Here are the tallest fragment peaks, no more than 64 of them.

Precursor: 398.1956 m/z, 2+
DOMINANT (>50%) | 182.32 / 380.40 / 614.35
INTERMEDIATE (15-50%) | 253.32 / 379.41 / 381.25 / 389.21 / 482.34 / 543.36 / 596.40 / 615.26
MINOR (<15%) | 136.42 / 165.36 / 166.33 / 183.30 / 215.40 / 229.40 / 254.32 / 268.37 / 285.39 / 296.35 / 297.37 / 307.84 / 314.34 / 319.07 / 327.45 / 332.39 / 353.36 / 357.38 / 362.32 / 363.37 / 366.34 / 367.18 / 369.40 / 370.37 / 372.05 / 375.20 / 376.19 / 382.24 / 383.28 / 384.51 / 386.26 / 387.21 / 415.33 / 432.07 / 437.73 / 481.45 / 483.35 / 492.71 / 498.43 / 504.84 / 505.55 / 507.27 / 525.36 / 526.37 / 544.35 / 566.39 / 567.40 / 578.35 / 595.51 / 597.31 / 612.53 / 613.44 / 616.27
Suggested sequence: EALTQAY, near certain
Modified residues: none
Elemental formula: C35H54N8O13
Theoretical neutral mass: 794.3810 Da
Precursor mass error: -5.5 ppm
Share of listed intensity explained: 54%
Bond coverage: 4 of 6
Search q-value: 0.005
Protein match: CUGBP Elav-like family member 1 (CELF1, Q92879)
Organism: Homo sapiens
Neutral mass: 794.377 Da
Specificity: one end was not made by the enzyme
Assignments:
182.32 → y1
253.32 → y2
296.35 → b3-H2O
314.34 → b3
389.21 → precursor-H2O²⁺
415.33 → b4
482.34 → y4
483.35 → y4 13C
525.36 → b5-H2O
543.36 → b5
544.35 → b5 13C
578.35 → y5-NH3
596.40 → b6-H2O
597.31 → b6-H2O 13C
614.35 → b6
615.26 → b6 13C

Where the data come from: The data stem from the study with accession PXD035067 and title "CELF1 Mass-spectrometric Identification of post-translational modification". The sample comes from Homo sapiens. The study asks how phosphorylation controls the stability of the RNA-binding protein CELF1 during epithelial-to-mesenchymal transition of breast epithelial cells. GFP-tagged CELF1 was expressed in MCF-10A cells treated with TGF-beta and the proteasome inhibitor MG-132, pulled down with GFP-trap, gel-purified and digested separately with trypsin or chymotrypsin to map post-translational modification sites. Sample details: strain: MCF-10A; material: cells, GFP-CELF1 immunoprecipitate gel band; genotype: overexpression of GFP-tagged wild-type CELF1; extract: chymotrypsin digest. The digest was prepared with chymotrypsin. MS instrument: Orbitrap Fusion Lumos | fragmentation: CID. Fragment tolerance: 0.5 m/z.